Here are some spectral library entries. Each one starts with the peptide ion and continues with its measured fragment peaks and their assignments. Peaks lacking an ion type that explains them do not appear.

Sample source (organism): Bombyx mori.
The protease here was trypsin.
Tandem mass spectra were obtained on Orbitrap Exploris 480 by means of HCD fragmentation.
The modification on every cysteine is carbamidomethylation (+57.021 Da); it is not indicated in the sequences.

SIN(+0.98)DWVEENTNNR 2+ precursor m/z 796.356
(159.092;382) "Imm-W"
(173.129;999) "a2"
(175.119;157) "y1"
(201.124;351) "b2"
(229.119;36) "internal IN(+0.98)"
(231.062;34) "internal N(+0.98)D"
(258.160;50) "internal WV-28"
(272.136;30) "y2-17"
(274.120;42) "internal DW-28"
(286.155;29) "internal WV"
(289.162;57) "y2"
(302.114;76) "internal DW"
(316.151;101) "b3"
(344.147;31) "internal IN(+0.98)D"
(386.177;24) "y3-17"
(403.205;61) "y3"
(413.168;33) "b4-18"
(417.142;136) "internal N(+0.98)DW"
(431.178;217) "b4"
(504.255;98) "y4"
(516.210;45) "internal N(+0.98)DWV"
(589.263;145) "a5"
(599.246;51) "b5-18"
(601.268;54) "y5-17"
(617.259;104) "b5"
(618.297;238) "y5"
(716.328;32) "b6"
(729.326;33) "y6-18"
(730.311;46) "y6-17"
(747.339;322) "y6"
(858.372;85) "y7-18"
(859.359;121) "y7-17"
(876.383;970) "y7"
(957.443;34) "y8-18"
(958.428;73) "y8-17"
(975.452;712) "y8"
(1161.533;238) "y9"
(1276.560;143) "y10"
(1374.561;41) "y11-17"
(1391.587;293) "y11"
Est. probability: 99%

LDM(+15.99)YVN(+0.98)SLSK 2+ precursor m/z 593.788
(129.103;689) "y1-18"
(130.087;292) "y1-17"
(136.076;323) "Imm-Y"
(147.113;513) "y1"
(201.124;322) "a2"
(216.135;133) "y2-18"
(229.119;307) "b2"
(234.145;508) "y2"
(263.071;323) "internal DM(+15.99)"
(283.111;178) "internal M(+15.99)Y-28"
(311.106;90) "internal M(+15.99)Y"
(347.230;173) "y3"
(376.156;239) "b3"
(426.134;132) "internal DM(+15.99)Y"
(434.262;456) "y4"
(531.282;89) "y5-18"
(549.290;999) "y5"
(561.789;94) "p-64^2+"
(648.359;599) "y6"
(811.422;574) "y7"
(894.459;151) "y8-64"
(958.458;148) "y8"
(1009.487;167) "y9-64"
(1073.484;168) "y9"
Est. probability: 99%